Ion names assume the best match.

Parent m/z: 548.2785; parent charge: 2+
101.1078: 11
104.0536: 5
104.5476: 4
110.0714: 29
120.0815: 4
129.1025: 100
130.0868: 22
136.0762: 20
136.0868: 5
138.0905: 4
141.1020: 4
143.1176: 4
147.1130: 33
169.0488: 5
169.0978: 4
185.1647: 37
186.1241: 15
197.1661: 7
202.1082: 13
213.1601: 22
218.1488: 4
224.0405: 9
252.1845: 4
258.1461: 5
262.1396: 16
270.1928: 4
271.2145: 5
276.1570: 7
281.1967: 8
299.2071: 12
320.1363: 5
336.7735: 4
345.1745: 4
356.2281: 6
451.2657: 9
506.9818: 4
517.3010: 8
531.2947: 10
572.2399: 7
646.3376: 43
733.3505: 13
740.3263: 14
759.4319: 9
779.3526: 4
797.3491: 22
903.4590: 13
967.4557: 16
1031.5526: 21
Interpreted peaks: a1+ = 101.1078, M immonium = 104.0536, y1-H2O+ = 129.1025, y1-NH3+ = 130.0868, Y immonium = 136.0762, y1+ = 147.1130, b2-NH3+ = 169.0978, b2+ = 186.1241, y2+ = 262.1396, a3+ = 271.2145, b3-H2O+ = 281.1967, b3+ = 299.2071, y3-CH4SO+ = 345.1745, b4+ = 356.2281, y4+ = 572.2399, y7-CH4SO+ = 733.3505, y6+ = 740.3263, y7+ = 797.3491, y9-CH4SO+ = 903.4590, y9+ = 967.4557
Proposed peptides:
- KGIGPAYM[Oxidation]DK - near certain
Mass error: -0.5 ppm
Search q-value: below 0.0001
Observed mass: 1094.542 Da

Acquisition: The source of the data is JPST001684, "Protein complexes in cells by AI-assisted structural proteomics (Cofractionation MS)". Sample organism: Bacillus subtilis subsp. subtilis str. 168. Experimental condition: strain: 168. Proteins were digested with trypsin. Spectra were acquired on Q Exactive.